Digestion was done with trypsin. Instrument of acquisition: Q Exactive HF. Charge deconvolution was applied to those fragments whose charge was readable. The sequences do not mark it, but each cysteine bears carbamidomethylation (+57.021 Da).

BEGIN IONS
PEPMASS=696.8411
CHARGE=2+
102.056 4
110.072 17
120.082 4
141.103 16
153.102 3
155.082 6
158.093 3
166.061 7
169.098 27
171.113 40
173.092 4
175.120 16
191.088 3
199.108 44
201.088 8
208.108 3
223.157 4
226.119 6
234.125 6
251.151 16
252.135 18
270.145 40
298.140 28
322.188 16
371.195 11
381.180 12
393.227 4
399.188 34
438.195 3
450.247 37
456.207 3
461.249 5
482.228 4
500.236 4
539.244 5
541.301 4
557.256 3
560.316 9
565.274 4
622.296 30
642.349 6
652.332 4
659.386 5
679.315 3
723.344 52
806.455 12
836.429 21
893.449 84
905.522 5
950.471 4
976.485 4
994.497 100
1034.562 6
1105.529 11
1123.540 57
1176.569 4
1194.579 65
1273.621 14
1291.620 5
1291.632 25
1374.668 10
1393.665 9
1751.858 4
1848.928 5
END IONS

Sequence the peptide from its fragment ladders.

With a charge of 2+, the precursor at m/z 696.8411 amounts to 1391.668 Da as a neutral molecule.

Reading the y ions from the C-terminus, with water plus a proton (19.018) as the start:
y1 175.120: +156.102 = R
y2 322.188: +147.068 = F
y3 450.247: +128.059 = Q
y4 565.274: +115.027 = D
y5 622.296: +57.022 = G
y6 723.344: +101.048 = T
y7 836.429: +113.085 = L/I
y8 893.449: +57.020 = G
y9 994.497: +101.048 = T
y10 1123.540: +129.043 = E
y11 1194.579: +71.039 = A
y12 1291.632: +97.053 = P
From the last y ion to the intact peptide (MH+): 101.04 = T

From the N-terminus, the b series, with one proton (1.007) as its origin:
b2 199.108: +198.101 = a gap (could be P + T, in either order)
b3 270.145: +71.037 = A
b4 399.188: +129.043 = E
b5 500.236: +101.048 = T
b6 557.256: +57.020 = G

The match is the peptide TPAETGLTGDQFR. Its calculated mass is 1391.668 Da. These steps cannot tell L from I.

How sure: 0.99
Fragment assignments:
* 994.497 = y9
* 893.449 = y8
* 1194.579 = y11
* 1123.540 = y10
* 723.344 = y6
* 199.108 = b2
* 270.145 = b3
* 171.113 = a2
* 450.247 = y3
* 399.188 = b4
* 622.296 = y5
* 298.140 = int. PAE
* 169.098 = int. PA
* 1291.632 = y12
* 836.429 = y7
* 252.135 = b3-H2O
* 141.103 = int. PA-CO
* 175.120 = y1
* 322.188 = y2
* 1273.621 = y12-H2O
* 381.180 = b4-H2O
* 371.195 = a4
* 1105.529 = y10-H2O
* 201.088 = int. AE
* 539.244 = b6-H2O
* 652.332 = b7-H2O
* 173.092 = int. AE-CO
* 482.228 = b5-H2O
* 500.236 = b5
* 565.274 = y4
* 976.485 = y9-H2O
* 102.056 = immonium E
* 120.082 = immonium F
* 1176.569 = y11-H2O
* 158.093 = y1-NH3
* 557.256 = b6
* 456.207 = int. PAETG